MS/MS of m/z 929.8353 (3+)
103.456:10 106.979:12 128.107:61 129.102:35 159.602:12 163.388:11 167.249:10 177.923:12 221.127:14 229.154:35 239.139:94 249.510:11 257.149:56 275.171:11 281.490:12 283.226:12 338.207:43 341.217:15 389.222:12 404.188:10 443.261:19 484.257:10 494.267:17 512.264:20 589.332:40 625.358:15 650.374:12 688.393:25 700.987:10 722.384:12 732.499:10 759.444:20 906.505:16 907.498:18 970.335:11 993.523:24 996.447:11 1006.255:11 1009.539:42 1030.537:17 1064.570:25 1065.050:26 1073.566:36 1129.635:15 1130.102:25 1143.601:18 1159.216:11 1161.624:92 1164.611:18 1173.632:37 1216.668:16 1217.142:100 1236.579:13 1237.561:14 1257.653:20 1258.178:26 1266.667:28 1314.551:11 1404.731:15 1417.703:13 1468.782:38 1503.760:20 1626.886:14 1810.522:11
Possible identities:
- (+42.01)-LTVSSLQESGLKVNQPASFAVSLNGAK | 0.90
Molecular formula: C122H203N33O41 | Monoisotopic mass: 2786.4814 Da | Precursor error: +0.9 ppm | Intensity explained: 46% | Stretches of unproven order: L1-T2, V3-Q15, G25-K27
Peaks accounted for:
- 128.107: a1
- 129.102: y1-H2O
- 229.154: a2
- 239.139: b2-H2O
- 257.149: b2
- 275.171: y3
- 338.207: b3-H2O
- 389.222: y4
- 512.264: b5-H2O
- 589.332: y6
- 625.358: b6-H2O
- 688.393: y7
- 759.444: y8
- 906.505: y9
- 993.523: y10
- 1064.570: y11
- 1143.601: b22++
- 1161.624: y12
- 1164.611: y23-NH3++
- 1257.653: y25-NH3++
- 1626.886: b15

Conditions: The sample was sourced from Homo sapiens. Protease: trypsin. Fragmentation = HCD.